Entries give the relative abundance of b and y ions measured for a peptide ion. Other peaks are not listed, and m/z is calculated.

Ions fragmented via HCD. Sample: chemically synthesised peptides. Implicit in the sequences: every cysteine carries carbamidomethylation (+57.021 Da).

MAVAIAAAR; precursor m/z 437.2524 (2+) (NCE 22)
> 175.119, int 2 (y1)
> 203.085, int 72 (b2)
> 246.156, int 3 (y2)
> 251.161, int 5 (y5^2)
> 302.153, int 41 (b3)
> 317.193, int 12 (y3)
> 336.214, int 18 (y7^2)
> 371.732, int 1 (y8^2)
> 373.190, int 24 (b4)
> 388.230, int 50 (y4)
> 486.274, int 7 (b5)
> 501.314, int 58 (y5)
> 557.312, int 2 (b6)
> 572.352, int 100 (y6)
> 671.420, int 76 (y7)
> 742.457, int 30 (y8)

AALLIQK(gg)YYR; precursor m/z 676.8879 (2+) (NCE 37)
> 143.081, int 14 (b2)
> 175.119, int 16 (y1)
> 256.166, int 73 (b3)
> 338.182, int 11 (y2)
> 369.250, int 16 (b4)
> 482.334, int 1 (b5)
> 492.767, int 2 (y6^2)
> 501.246, int 18 (y3)
> 743.383, int 33 (y4)
> 871.442, int 88 (y5)
> 984.526, int 100 (y6)
> 1097.610, int 46 (y7)
> 1210.694, int 10 (y8)

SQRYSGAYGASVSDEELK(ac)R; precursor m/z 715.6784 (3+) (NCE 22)
> 175.119, int 10 (y1)
> 345.224, int 8 (y2)
> 458.309, int 6 (y3)
> 459.730, int 9 (y7^2)
> 485.723, int 10 (b9^2)
> 509.264, int 9 (y8^2)
> 521.241, int 24 (b10^2)
> 552.780, int 10 (y9^2)
> 564.757, int 26 (b11^2)
> 587.351, int 10 (y4)
> 614.291, int 8 (b12^2)
> 616.810, int 3 (y11^2)
> 622.294, int 2 (b5)
> 657.807, int 17 (b13^2)
> 716.394, int 22 (y5)
> 750.353, int 5 (b7)
> 779.842, int 4 (b15^2)
> 831.421, int 27 (y6)
> 844.363, int 8 (b16^2)
> 900.905, int 4 (b17^2)
> 913.416, int 9 (b8)
> 918.453, int 100 (y7)
> 970.438, int 5 (b9)
> 985.958, int 9 (b18^2)
> 1017.521, int 16 (y8)
> 1041.475, int 14 (b10)
> 1104.553, int 18 (y9)
> 1128.507, int 9 (b11)
> 1227.575, int 6 (b12)
> 1232.612, int 2 (y11)

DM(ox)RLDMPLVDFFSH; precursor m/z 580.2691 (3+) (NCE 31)
> 156.077, int 83 (y1)
> 243.109, int 51 (y2)
> 324.145, int 13 (b5^2)
> 376.174, int 4 (y6^2)
> 389.665, int 11 (b6^2)
> 390.177, int 18 (y3)
> 438.191, int 36 (b7^2)
> 481.243, int 32 (y8^2)
> 494.733, int 7 (b8^2)
> 532.255, int 7 (b4)
> 537.246, int 26 (y4)
> 647.282, int 51 (b5)
> 652.273, int 62 (y5)
> 751.341, int 61 (y6)
> 778.322, int 100 (b6)
> 864.425, int 15 (y7)
> 961.478, int 13 (y8)
> 988.459, int 33 (b8)

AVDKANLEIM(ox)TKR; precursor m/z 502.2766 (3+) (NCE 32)
> 171.113, int 60 (b2)
> 175.119, int 93 (y1)
> 202.634, int 3 (y3^2)
> 276.152, int 13 (y4^2)
> 286.140, int 9 (b3)
> 303.214, int 18 (y2)
> 332.694, int 47 (y5^2)
> 356.703, int 7 (b7^2)
> 397.215, int 8 (y6^2)
> 404.262, int 58 (y3)
> 414.235, int 9 (b4)
> 421.224, int 8 (b8^2)
> 453.758, int 12 (y7^2)
> 485.272, int 17 (b5)
> 510.779, int 11 (y8^2)
> 546.298, int 37 (y9^2)
> 551.297, int 84 (y4)
> 599.315, int 54 (b6)
> 610.345, int 40 (y10^2)
> 664.381, int 64 (y5)
> 667.858, int 100 (y11^2)
> 712.399, int 39 (b7)
> 717.393, int 15 (y12^2)
> 793.424, int 42 (y6)
> 841.441, int 29 (b8)
> 906.508, int 11 (y7)
> 954.525, int 3 (b9)

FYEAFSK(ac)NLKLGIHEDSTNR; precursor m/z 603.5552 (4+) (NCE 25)
> 311.139, int 19 (b2)
> 429.689, int 5 (y7^2)
> 440.182, int 6 (b3)
> 511.219, int 2 (b4)
> 514.741, int 2 (y9^2)
> 556.301, int 2 (y14^3)
> 571.283, int 2 (y10^2)
> 585.311, int 14 (y15^3)
> 592.269, int 2 (y5)
> 634.334, int 29 (y16^3)
> 635.331, int 4 (y11^2)
> 658.013, int 45 (y17^3)
> 691.873, int 2 (y12^2)
> 701.027, int 100 (y18^3)
> 721.311, int 4 (y6)
> 748.894, int 5 (y13^2)
> 755.382, int 22 (y19^3)
> 833.947, int 3 (y14^2)
> 858.370, int 1 (y7)
> 877.463, int 7 (y15^2)
> 950.997, int 3 (y16^2)

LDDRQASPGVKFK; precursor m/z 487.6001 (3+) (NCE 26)
> 147.113, int 4 (y1)
> 229.118, int 10 (b2)
> 294.181, int 5 (y2)
> 314.656, int 5 (b5^2)
> 338.213, int 100 (y6^2)
> 344.145, int 1 (b3)
> 350.175, int 17 (b6^2)
> 381.729, int 12 (y7^2)
> 393.691, int 30 (b7^2)
> 422.276, int 5 (y3)
> 442.217, int 2 (b8^2)
> 470.728, int 2 (b9^2)
> 500.246, int 1 (b4)
> 521.345, int 3 (y4)
> 578.366, int 13 (y5)
> 616.841, int 14 (y11^2)
> 628.305, int 3 (b5)
> 657.844, int 2 (b12^2)
> 674.354, int 27 (y12^2)
> 675.419, int 54 (y6)
> 699.342, int 11 (b6)
> 762.451, int 5 (y7)
> 786.374, int 19 (b7)

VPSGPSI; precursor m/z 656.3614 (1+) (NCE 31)
> 197.128, int 15 (b2)
> 219.134, int 4 (y2)
> 284.160, int 8 (b3)
> 316.187, int 40 (y3)
> 341.182, int 13 (b4)
> 373.208, int 24 (y4)
> 438.235, int 3 (b5)
> 460.240, int 9 (y5)
> 525.267, int 7 (b6)
> 557.293, int 100 (y6)

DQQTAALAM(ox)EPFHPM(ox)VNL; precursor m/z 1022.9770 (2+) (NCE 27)
> 244.093, int 58 (b2)
> 246.145, int 4 (y2)
> 372.151, int 41 (b3)
> 473.199, int 43 (b4)
> 544.236, int 35 (b5)
> 589.301, int 36 (y5)
> 615.273, int 87 (b6)
> 715.844, int 6 (y12^2)
> 726.360, int 19 (y6)
> 728.357, int 42 (b7)
> 799.394, int 26 (b8)
> 901.434, int 14 (y16^2)
> 946.430, int 11 (b9)
> 957.430, int 9 (b17^2)
> 970.482, int 100 (y8)
> 1075.472, int 10 (b10)
> 1099.524, int 34 (y9)
> 1246.559, int 56 (y10)
> 1317.597, int 89 (y11)
> 1430.681, int 35 (y12)
> 1456.653, int 5 (b13)
> 1501.718, int 28 (y13)

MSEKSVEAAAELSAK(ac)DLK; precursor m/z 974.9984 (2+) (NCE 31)
> 260.197, int 23 (y2)
> 348.122, int 15 (b3)
> 476.217, int 12 (b4)
> 545.329, int 21 (y4)
> 563.249, int 35 (b5)
> 616.366, int 16 (y5)
> 703.398, int 58 (y6)
> 801.441, int 38 (y15^2)
> 816.483, int 18 (y7)
> 862.398, int 12 (b8)
> 945.525, int 18 (y8)
> 1016.562, int 53 (y9)
> 1087.599, int 80 (y10)
> 1158.636, int 93 (y11)
> 1246.598, int 14 (b12)
> 1287.679, int 100 (y12)
> 1386.747, int 37 (y13)
> 1473.780, int 73 (y14)

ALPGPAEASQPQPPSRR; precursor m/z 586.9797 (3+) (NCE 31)
> 175.119, int 5 (y1)
> 185.128, int 10 (b2)
> 306.682, int 4 (y5^2)
> 419.238, int 10 (y7^2)
> 483.267, int 3 (y8^2)
> 526.783, int 18 (y9^2)
> 562.302, int 40 (y10^2)
> 612.358, int 10 (y5)
> 626.823, int 42 (y11^2)
> 662.342, int 37 (y12^2)
> 710.868, int 52 (y13^2)
> 739.379, int 90 (y14^2)
> 787.905, int 100 (y15^2)
> 837.469, int 3 (y7)

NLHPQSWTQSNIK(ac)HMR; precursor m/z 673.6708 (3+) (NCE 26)
> 175.119, int 3 (y1)
> 228.134, int 2 (b2)
> 306.159, int 4 (y2)
> 307.166, int 1 (y4^2)
> 363.708, int 1 (y5^2)
> 365.193, int 30 (b3)
> 420.729, int 3 (y6^2)
> 432.212, int 3 (b7^2)
> 443.218, int 9 (y3)
> 464.245, int 6 (y7^2)
> 482.735, int 1 (b8^2)
> 528.274, int 3 (y8^2)
> 578.798, int 2 (y9^2)
> 590.281, int 5 (b10^2)
> 613.324, int 14 (y4)
> 677.337, int 2 (b6)
> 715.354, int 4 (y11^2)
> 726.408, int 7 (y5)
> 779.383, int 2 (y12^2)
> 827.910, int 100 (y13^2)
> 840.451, int 7 (y6)
> 857.426, int 4 (b14^2)
> 863.416, int 5 (b7)
> 896.439, int 14 (y14^2)
> 927.483, int 14 (y7)
> 964.464, int 5 (b8)
> 1055.542, int 6 (y8)
> 1092.522, int 1 (b9)
> 1156.589, int 1 (y9)
> 1293.597, int 1 (b11)

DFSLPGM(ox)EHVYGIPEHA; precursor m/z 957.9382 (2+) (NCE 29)
> 227.114, int 46 (y2)
> 263.103, int 24 (b2)
> 350.135, int 51 (b3)
> 356.156, int 5 (y3)
> 453.209, int 87 (y4)
> 463.219, int 3 (b4)
> 566.293, int 6 (y5)
> 623.315, int 9 (y6)
> 726.832, int 100 (y13^2)
> 783.375, int 16 (y14^2)
> 786.378, int 21 (y7)
> 826.891, int 8 (y15^2)
> 885.446, int 11 (y8)
> 900.425, int 7 (y16^2)
> 1022.505, int 4 (y9)
> 1030.430, int 5 (b9)
> 1129.498, int 8 (b10)
> 1292.562, int 6 (b11)
> 1349.583, int 5 (b12)
> 1452.658, int 18 (y13)
> 1462.667, int 10 (b13)

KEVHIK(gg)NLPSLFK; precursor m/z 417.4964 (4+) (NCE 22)
> 147.113, int 11 (y1)
> 204.136, int 4 (y3^2)
> 247.640, int 2 (b4^2)
> 294.181, int 23 (y2)
> 296.179, int 77 (y5^2)
> 321.851, int 3 (b7^3)
> 352.721, int 1 (y6^2)
> 354.210, int 17 (y8^3)
> 357.213, int 1 (b3)
> 359.545, int 30 (b8^3)
> 391.896, int 24 (b9^3)
> 407.265, int 21 (y3)
> 420.907, int 8 (b10^3)
> 425.251, int 3 (b6^2)
> 437.591, int 2 (y10^3)
> 482.272, int 24 (b7^2)
> 494.297, int 78 (y4)
> 507.624, int 3 (b12^3)
> 530.811, int 17 (y8^2)
> 538.814, int 89 (b8^2)
> 591.350, int 100 (y5)
> 607.356, int 9 (b5)
> 630.857, int 8 (b10^2)
> 849.494, int 2 (b6)